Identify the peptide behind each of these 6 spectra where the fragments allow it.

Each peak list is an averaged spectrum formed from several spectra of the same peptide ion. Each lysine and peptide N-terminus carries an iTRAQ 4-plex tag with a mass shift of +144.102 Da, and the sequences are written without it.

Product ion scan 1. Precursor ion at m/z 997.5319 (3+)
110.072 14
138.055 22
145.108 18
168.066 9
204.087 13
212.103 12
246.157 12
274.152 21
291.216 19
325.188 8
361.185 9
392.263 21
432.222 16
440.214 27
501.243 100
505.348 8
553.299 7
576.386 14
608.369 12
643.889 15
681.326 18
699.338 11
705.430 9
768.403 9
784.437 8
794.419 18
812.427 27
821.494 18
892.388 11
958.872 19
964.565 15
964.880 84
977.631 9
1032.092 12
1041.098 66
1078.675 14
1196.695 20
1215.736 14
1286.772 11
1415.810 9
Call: ESAS[+79.9663]PTIPNLDLLEAHTKEALTK
Posterior probability: 0.98
Source protein: Lysine-specific demethylase PHF2 (Phf2, Q9WTU0)
Protein positions: 533-555
Assignments: 110.072: imm H, 145.108: whole tag, 212.103: internal PN, 246.157: a1, 274.152: b1, 291.216: y1, 325.188: internal IPN, 361.185: b2, 392.263: y2, 432.222: b3, 440.214: internal PNLD, 501.243: b4-H3PO4, 505.348: y3, 553.299: internal PNLDL, 576.386: y4, 608.369: y8 2+, 643.889: y9 2+, 699.338: b6-H3PO4, 705.430: y5, 812.427: b7-H3PO4, 821.494: y12 2+, 892.388: b7-H2O, 964.880: parent-H3PO4 3+, 977.631: y6, 1032.092: y16-H2O 2+, 1041.098: y16 2+, 1078.675: y7, 1196.695: y19 2+, 1215.736: y8, 1286.772: y9, 1415.810: y10

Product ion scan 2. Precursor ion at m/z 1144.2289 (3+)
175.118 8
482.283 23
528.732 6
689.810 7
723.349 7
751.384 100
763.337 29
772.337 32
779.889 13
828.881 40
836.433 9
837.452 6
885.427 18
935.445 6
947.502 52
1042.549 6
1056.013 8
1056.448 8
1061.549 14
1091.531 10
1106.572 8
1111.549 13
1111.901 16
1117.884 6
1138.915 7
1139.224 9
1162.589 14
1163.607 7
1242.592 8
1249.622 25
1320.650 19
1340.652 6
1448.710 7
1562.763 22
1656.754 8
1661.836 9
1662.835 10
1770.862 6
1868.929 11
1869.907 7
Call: RTS[+79.9663]AETADVATSELLVNQASTNPVPGDGLHR
Posterior probability: 0.45
Runners-up: RTSAET[+79.9663]ADVATSELLVNQASTNPVPGDGLHR (confidence 0.25); RT[+79.9663]SAETADVATSELLVNQASTNPVPGDGLHR (confidence 0.20)
The peaks do not settle the modification site.
Source protein: Target of EGR1 protein 1 (Toe1, Q9D2E2)
Protein positions: 410-440
Assignments, taking the likeliest candidate: 175.118: y1, 482.283: y4, 528.732: b8 2+, 723.349: b13-H3PO4 2+, 751.384: y7, 763.337: b13-H2O 2+, 772.337: b13 2+, 779.889: b14-H3PO4 2+, 828.881: b14 2+, 836.433: b15-H3PO4 2+, 885.427: b15 2+, 947.502: y9, 1042.549: b19-H3PO4 2+, 1056.013: b18 2+, 1056.448: b8, 1061.549: y10, 1091.531: b19 2+, 1162.589: y11, 1163.607: y11 isotope, 1242.592: b22 2+, 1249.622: y12, 1320.650: y13, 1340.652: b24 2+, 1448.710: y14, 1562.763: y15, 1656.754: b14, 1661.836: y16, 1662.835: y16 isotope, 1868.929: b16, 1869.907: b16 isotope

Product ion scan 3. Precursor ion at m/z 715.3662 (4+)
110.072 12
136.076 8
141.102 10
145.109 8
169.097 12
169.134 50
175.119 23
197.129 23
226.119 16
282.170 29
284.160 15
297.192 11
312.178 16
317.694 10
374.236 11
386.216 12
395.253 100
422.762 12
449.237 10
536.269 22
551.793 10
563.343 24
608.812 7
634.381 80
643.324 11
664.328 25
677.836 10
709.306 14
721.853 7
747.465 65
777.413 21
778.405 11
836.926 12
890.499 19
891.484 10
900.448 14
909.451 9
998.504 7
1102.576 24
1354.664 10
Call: HIPAALPVSGTLSSS[+79.9663]NPDLLQSHHR
Posterior probability: 0.50
Runners-up: HIPAALPVSGTLSS[+79.9663]SNPDLLQSHHR (confidence 0.15); HIPAALPVS[+79.9663]GTLSSSNPDLLQSHHR (confidence 0.15); HIPAALPVSGTLS[+79.9663]SSNPDLLQSHHR (confidence 0.15)
The peaks do not settle the modification site.
Source protein: Rap guanine nucleotide exchange factor 2 (Rapgef2, Q8CHG7)
Protein positions: 571-595
Assignments, taking the likeliest candidate: 110.072: imm H, 141.102: internal PA-CO, 145.109: whole tag, 169.097: internal PA, 169.134: internal PV-CO, 175.119: y1, 197.129: internal PV, 282.170: b1, 284.160: internal PVS, 312.178: y2, 317.694: b5 2+, 374.236: b6 2+, 395.253: b2, 422.762: b7 2+, 449.237: y3, 536.269: y4, 551.793: y9 2+, 563.343: b4, 608.812: y10 2+, 634.381: b5, 643.324: y11-H3PO4 2+, 664.328: y5, 747.465: b6, 777.413: y6, 778.405: y6 isotope, 890.499: y7, 909.451: y17-H3PO4 2+, 1102.576: y9

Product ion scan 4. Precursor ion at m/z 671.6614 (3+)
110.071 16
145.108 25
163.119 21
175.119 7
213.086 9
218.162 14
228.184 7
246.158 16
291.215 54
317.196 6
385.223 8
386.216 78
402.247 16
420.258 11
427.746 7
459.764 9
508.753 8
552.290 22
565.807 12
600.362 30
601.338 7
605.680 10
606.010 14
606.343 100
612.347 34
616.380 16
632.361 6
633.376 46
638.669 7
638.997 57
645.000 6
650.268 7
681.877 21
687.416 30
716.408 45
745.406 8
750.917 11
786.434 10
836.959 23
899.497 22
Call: TAS[+79.9663]PS[+79.9663]PLRPDAPVEK
Posterior probability: 0.99
Source protein: Chromodomain-helicase-DNA-binding protein 8 (Chd8, Q09XV5)
Protein positions: 1995-2009
Assignments: 145.108: whole tag, 213.086: internal PD, 218.162: a1, 246.158: b1, 291.215: y1, 317.196: b2, 386.216: b3-H3PO4, 402.247: y2-H2O, 420.258: y2, 508.753: b8-H3PO4 2+, 616.380: y4, 633.376: y10 2+, 650.268: b5-H3PO4, 687.416: y5, 716.408: y12-H3PO4 2+, 899.497: y7

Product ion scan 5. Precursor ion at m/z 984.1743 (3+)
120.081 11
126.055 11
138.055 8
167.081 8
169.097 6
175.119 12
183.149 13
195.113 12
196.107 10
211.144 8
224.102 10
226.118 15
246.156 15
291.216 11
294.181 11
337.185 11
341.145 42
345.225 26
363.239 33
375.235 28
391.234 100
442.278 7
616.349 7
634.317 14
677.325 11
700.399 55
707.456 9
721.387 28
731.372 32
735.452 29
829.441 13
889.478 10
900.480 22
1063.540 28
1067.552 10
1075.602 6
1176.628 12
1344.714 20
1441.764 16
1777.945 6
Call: TVPPPVPQDPLGS[+79.9663]PPALYAEPLDSLR
Posterior probability: 0.99
Source protein: Docking protein 1 (Dok1, P97465)
Protein positions: 278-303
Assignments: 169.097: internal PA, 175.119: y1, 183.149: internal PL-CO, 195.113: internal PP, 211.144: internal PL, 226.118: internal PQ, 246.156: b1, 294.181: internal VPP, 341.145: internal PQD, 345.225: b2, 375.235: y3, 391.234: internal VPPP, 442.278: b3, 616.349: internal PPPVPQ, 634.317: internal PPVPQD, 700.399: y6, 707.456: a6, 721.387: y13 2+, 735.452: b6, 829.441: y7, 889.478: y17-H3PO4 2+, 900.480: y8, 1063.540: y9, 1176.628: y10, 1344.714: y12, 1441.764: y13, 1777.945: y17-H3PO4

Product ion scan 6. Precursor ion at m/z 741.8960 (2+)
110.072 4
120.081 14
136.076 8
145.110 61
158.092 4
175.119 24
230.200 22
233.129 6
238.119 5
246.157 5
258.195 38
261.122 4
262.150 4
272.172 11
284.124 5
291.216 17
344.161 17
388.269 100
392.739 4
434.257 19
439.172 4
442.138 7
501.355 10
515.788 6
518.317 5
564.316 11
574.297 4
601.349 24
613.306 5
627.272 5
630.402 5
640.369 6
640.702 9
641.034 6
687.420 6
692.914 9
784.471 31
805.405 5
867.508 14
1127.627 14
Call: IPYT[+79.9663]PGEIPK
Posterior probability: 0.99
Source protein: UDP-glucose 6-dehydrogenase (Ugdh, O70475)
Protein positions: 471-480
Assignments: 136.076: imm Y, 145.110: whole tag, 230.200: a1, 233.129: internal PY-CO, 258.195: b1, 261.122: internal PY, 284.124: internal PGE, 291.216: y1, 388.269: y2, 392.739: y6 2+, 434.257: y7-H3PO4 2+, 442.138: internal PYT[+79.9663], 501.355: y3, 515.788: y8-H3PO4 2+, 518.317: b3, 564.316: y9-H3PO4 2+, 601.349: b4-H3PO4, 613.306: y9 2+, 630.402: y4, 687.420: y5, 692.914: parent-H3PO4 2+, 784.471: y6, 867.508: y7-H3PO4, 1127.627: y9-H3PO4

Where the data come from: In terms of species, the sample is from Mus musculus. The spectra were recorded with HCD fragmentation.